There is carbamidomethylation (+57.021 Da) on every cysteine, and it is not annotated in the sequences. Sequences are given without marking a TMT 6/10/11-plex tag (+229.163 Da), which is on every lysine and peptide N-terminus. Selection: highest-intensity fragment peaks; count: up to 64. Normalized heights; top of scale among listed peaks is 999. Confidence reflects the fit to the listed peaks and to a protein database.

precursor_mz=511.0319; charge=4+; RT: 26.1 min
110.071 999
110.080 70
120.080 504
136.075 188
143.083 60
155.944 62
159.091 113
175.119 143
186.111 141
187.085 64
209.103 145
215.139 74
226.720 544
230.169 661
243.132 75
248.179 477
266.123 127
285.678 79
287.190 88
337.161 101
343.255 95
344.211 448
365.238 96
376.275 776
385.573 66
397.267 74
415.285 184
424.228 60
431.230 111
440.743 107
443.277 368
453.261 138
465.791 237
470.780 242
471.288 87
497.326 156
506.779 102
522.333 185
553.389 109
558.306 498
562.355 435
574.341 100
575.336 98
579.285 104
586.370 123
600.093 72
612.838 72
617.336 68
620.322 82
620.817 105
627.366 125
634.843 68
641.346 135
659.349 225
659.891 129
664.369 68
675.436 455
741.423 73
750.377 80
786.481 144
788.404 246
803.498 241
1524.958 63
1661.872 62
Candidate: NVDTEIEAHQLWK, 99%
Mods: only the fixed ones
Chemical formula: C86[13C]8H147N21[15N]2O27
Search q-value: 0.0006
Observed mass: 2040.098 Da
Fragment ions:
110.071 999 imm H
110.080 70 none
120.080 504 none
136.075 188 none
143.083 60 none
155.944 62 none
159.091 113 imm W
175.119 143 none
186.111 141 none
187.085 64 none
209.103 145 AH internal
215.139 74 EI-CO internal
226.720 544 none
230.169 661 whole tag
243.132 75 EI internal
248.179 477 none
266.123 127 HQ internal
285.678 79 none
287.190 88 none
337.161 101 AHQ internal
343.255 95 none
344.211 448 b1
365.238 96 none
376.275 776 y1
385.573 66 none
397.267 74 none
415.285 184 a2
424.228 60 none
431.230 111 none
440.743 107 none
443.277 368 b2
453.261 138 none
465.791 237 none
470.780 242 y5++
471.288 87 y5++ M+1
497.326 156 none
506.779 102 p-NH3++++
522.333 185 none
553.389 109 none
558.306 498 b3
562.355 435 y2
574.341 100 none
575.336 98 none
579.285 104 none
586.370 123 none
600.093 72 none
612.838 72 none
617.336 68 none
620.322 82 none
620.817 105 none
627.366 125 y8++
634.843 68 none
641.346 135 b4-H2O
659.349 225 b4
659.891 129 none
664.369 68 none
675.436 455 y3
741.423 73 none
750.377 80 none
786.481 144 y4-NH3
788.404 246 b5
803.498 241 y4
1524.958 63 none
1661.872 62 none

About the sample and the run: The specimen is from Arabidopsis thaliana. Sample details: material: whole seedlings. Digested with trypsin. Measured on Q Exactive (HCD).